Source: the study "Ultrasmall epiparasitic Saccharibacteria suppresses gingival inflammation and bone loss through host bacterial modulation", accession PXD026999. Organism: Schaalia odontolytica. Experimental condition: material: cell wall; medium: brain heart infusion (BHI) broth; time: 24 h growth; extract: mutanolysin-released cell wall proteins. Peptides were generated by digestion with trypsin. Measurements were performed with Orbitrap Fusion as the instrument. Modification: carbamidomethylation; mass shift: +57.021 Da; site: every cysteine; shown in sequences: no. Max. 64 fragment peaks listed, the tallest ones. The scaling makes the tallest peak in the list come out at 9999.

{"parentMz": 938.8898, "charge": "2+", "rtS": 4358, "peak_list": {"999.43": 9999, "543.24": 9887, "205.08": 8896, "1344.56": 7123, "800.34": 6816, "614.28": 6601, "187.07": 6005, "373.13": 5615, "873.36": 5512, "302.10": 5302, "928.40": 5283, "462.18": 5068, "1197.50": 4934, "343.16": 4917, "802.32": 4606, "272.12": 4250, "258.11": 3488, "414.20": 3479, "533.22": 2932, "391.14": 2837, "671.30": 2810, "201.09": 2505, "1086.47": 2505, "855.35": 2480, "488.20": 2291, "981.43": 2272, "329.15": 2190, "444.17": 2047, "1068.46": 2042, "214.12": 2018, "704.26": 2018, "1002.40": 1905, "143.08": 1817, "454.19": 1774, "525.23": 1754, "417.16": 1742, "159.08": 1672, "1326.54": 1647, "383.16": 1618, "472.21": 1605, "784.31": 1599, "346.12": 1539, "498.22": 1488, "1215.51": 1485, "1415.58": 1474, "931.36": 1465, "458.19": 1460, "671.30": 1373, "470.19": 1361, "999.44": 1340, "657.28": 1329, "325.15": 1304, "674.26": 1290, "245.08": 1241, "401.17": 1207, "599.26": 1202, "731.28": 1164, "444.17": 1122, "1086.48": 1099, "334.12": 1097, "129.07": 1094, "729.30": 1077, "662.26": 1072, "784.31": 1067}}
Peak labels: 205.08: y2 +DA, 334.12: y3 +E, 391.14: y4 +G, 462.18: y5 +A, 533.22: y6 +A, 662.26: y7 +E, 143.08: b2 +AA, 214.12: b3 +A, 343.16: b4 +E, 414.20: b5 +A, 543.24: b6 +E, 614.28: b7 +A, 671.30: b8 +G, 800.34: b9 +E, 928.40: b10 +Q, 999.43: b11 +A, 1086.47: b12 +S, 1215.51: b13 +E, 1344.56: b14 +E, 1415.58: b15 +A, 187.07: y2-18, 373.13: y4-18, 444.17: y5-18, 931.36: y10-18, 325.15: b4-18, 525.23: b6-18, 981.43: b11-18, 1068.46: b12-18, 1197.50: b13-18, 1326.54: b14-18, 129.07: int AG, 159.08: int AS, 201.09: int AE, 245.08: int ED, 258.11: int EQ, 272.12: int AAE, 302.10: int GED, 329.15: int EQA, 346.12: int SEE, 401.17: int AEAE, 417.16: int ASEE
What it could be:
1. AAAEAEAGEQASEEAAGEDA (confident)
Modified residues: none; Calculated monoisotopic mass: 1875.7606 Da; Precursor error: +2.4 ppm; Matched intensity: 77%; Protein match: Small ribosomal subunit protein bS16 (rpsP, A0A0V8RT12); Location: 136-155; Observed mass: 1875.765 Da; Specificity: one end was not made by the enzyme; Residues whose order the peaks leave open: D19-A20